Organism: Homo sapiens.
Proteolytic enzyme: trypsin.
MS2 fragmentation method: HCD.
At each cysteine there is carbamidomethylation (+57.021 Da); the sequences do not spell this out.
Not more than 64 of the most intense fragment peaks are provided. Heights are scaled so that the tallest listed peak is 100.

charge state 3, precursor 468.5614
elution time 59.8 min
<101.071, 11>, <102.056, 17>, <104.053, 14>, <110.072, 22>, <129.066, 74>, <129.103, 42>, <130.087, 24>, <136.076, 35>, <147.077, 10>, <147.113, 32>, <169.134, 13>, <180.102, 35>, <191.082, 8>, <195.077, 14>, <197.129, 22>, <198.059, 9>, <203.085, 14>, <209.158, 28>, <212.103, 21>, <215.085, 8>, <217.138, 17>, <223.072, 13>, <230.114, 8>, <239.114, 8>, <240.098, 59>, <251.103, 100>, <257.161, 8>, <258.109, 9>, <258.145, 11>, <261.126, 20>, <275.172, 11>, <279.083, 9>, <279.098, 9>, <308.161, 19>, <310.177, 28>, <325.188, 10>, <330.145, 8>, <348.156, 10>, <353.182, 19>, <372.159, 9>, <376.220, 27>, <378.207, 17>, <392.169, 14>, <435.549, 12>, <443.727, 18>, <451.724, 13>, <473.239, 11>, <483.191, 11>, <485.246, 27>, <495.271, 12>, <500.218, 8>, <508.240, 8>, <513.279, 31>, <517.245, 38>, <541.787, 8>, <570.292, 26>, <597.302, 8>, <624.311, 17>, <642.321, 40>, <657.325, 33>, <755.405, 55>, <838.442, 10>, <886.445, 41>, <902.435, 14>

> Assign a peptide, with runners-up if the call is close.
EQIM[Oxidation]MLEHTQK (confidence 0.95)

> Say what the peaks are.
{"Imm-Q": 101.071, "a(1)": 102.056, "Imm-M": 104.053, "Imm-H": 110.072, "y(1)-H2O": 129.103, "y(1)-NH3": 130.087, "y(1)": 147.113, "y(3)-NH3^2+": 180.102, "a(2)": 230.114, "internal HT": 239.114, "b(2)-H2O": 240.098, "y(2)-H2O": 257.161, "b(2)": 258.109, "y(2)-NH3": 258.145, "internal IM[Oxidation]": 261.126, "y(2)": 275.172, "internal M[Oxidation]M": 279.083, "b(3)-H2O": 353.182, "y(3)": 376.220, "y(6)^2+": 378.207, "internal IM[Oxidation]M": 392.169, "y(7)^2+": 443.727, "y(8)-CH4SO^2+": 485.246, "y(4)-H2O": 495.271, "b(4)-H2O": 500.218, "y(8)-H2O^2+": 508.240, "y(4)": 513.279, "y(8)^2+": 517.245, "y(5)-H2O": 624.311, "y(5)": 642.321, "y(6)": 755.405, "y(7)": 886.445}

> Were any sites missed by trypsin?
Zero missed sites.

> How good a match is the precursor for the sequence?
Compared with the calculated m/z (468.5601), the error amounts to +2.8 ppm.

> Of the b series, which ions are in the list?
b2.

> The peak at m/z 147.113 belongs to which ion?
The m/z 147.113 peak is y(1), meaning the last residue (K), charge 1+.